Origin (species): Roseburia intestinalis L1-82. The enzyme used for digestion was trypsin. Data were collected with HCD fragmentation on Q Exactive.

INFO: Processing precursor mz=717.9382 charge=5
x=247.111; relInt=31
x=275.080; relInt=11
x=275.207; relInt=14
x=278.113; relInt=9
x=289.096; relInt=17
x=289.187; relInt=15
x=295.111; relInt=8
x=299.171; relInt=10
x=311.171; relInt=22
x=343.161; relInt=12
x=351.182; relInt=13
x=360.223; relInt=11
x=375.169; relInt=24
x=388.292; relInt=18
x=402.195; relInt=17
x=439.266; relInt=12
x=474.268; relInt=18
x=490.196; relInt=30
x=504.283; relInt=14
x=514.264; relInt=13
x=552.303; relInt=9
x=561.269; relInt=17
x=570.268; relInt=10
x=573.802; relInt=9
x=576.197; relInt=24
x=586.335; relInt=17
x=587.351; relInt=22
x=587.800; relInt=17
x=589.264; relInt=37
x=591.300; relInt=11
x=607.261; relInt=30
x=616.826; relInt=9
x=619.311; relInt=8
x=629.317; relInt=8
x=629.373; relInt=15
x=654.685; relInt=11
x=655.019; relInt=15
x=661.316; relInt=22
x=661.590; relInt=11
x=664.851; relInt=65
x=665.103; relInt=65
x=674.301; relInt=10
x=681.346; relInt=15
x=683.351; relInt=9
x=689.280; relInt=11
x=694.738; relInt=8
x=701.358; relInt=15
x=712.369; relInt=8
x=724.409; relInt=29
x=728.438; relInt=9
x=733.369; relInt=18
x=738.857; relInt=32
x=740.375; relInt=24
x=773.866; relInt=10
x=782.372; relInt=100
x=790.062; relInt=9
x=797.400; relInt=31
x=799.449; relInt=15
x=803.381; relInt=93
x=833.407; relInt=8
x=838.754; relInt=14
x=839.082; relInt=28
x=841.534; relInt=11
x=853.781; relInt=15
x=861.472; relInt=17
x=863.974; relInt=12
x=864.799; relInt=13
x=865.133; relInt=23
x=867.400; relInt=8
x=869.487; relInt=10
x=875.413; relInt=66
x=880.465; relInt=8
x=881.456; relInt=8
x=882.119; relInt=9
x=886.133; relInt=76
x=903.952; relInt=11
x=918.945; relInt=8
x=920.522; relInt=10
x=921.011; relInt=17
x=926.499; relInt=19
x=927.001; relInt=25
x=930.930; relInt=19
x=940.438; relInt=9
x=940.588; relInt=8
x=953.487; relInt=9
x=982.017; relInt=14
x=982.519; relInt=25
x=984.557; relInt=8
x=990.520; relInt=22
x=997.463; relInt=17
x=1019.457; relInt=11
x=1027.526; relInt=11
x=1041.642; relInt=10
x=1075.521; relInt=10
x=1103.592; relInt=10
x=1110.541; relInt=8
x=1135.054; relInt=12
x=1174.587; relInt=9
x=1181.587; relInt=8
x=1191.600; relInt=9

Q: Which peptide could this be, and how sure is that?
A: M[Oxidation]VQDVKPGGVFM[Oxidation]INC[Carbamidomethyl]QWSDEELEHHLNAAAK, probability 0.99

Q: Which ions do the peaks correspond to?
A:
| m/z | ion |
|---|---|
| 247.111 | b2 |
| 289.187 | y3 |
| 299.171 | int. LNA |
| 311.171 | b3-64 |
| 343.161 | int. VQD |
| 360.223 | y4 |
| 375.169 | b3 |
| 474.268 | y5 |
| 490.196 | b4 |
| 514.264 | b10(2+) |
| 552.303 | y10(2+) |
| 561.269 | a5 |
| 587.351 | y6 |
| 587.800 | b11(2+) |
| 589.264 | b5 |
| 616.826 | y11(2+) |
| 661.316 | b12(2+) |
| 681.346 | y12(2+) |
| 724.409 | y7 |
| 738.857 | y13(2+) |
| 773.866 | y14-17(2+) |
| 782.372 | y14(2+) |
| 861.472 | y8 |
| 875.413 | y15(2+) |
| 930.930 | y16-17(2+) |
| 990.520 | y9 |
| 1019.457 | y17(2+) |
| 1027.526 | b10 |
| 1103.592 | y10 |
| 1174.587 | b11 |

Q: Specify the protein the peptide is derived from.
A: Pyruvate:ferredoxin oxidoreductase (nifJ, C7GD83), residues 502 to 532.

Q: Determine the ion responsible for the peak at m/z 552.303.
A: At m/z 552.303 the ion is y10(2+), which denotes the last 10 residues (LEHHLNAAAK), charge 2+.

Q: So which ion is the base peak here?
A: At m/z 782.372 the ion is y14(2+), which denotes the last 14 residues (SDEELEHHLNAAAK), charge 2+.

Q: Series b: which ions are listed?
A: b2, b3, b4, b5, b10, b11 and b12.